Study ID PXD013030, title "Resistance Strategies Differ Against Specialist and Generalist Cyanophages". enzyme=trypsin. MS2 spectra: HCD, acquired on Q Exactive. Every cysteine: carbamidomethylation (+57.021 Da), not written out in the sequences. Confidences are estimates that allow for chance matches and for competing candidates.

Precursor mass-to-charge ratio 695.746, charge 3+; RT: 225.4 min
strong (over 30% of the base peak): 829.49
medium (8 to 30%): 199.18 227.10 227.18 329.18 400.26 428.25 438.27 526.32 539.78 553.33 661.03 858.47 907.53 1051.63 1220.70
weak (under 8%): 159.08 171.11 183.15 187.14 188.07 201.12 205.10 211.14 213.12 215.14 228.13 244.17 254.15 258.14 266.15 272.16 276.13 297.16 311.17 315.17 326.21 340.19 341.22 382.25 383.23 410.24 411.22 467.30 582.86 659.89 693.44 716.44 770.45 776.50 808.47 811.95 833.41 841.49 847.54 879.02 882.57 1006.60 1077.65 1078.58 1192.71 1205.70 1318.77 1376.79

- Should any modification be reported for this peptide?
  No.

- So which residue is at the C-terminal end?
  The residue is lysine (K).

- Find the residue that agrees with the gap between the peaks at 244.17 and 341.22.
  The separation is 97.05, consistent with proline (P) at residue mass 97.05.

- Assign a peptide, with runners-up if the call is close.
  1. TGLGVPEILQAVVDRVPPPK: fairly high, 90%

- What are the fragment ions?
  159.08: b2; 171.11: y3²⁺; 199.18: int. IL-CO; 227.10: int. PE; 227.18: int. IL; 228.13: int. GLG; 244.17: y2; 254.15: b3-H2O; 272.16: b3; 311.17: b4-H2O; 329.18: b4; 340.19: int. PEI; 341.22: y3; 400.26: a5; 410.24: b5-H2O; 428.25: b5; 438.27: y4; 659.89: y12²⁺; 693.44: y6; 716.44: y13²⁺; 808.47: y7; 829.49: y15²⁺; 879.02: y16²⁺; 907.53: y8; 1006.60: y9; 1077.65: y10; 1205.70: y11; 1318.77: y12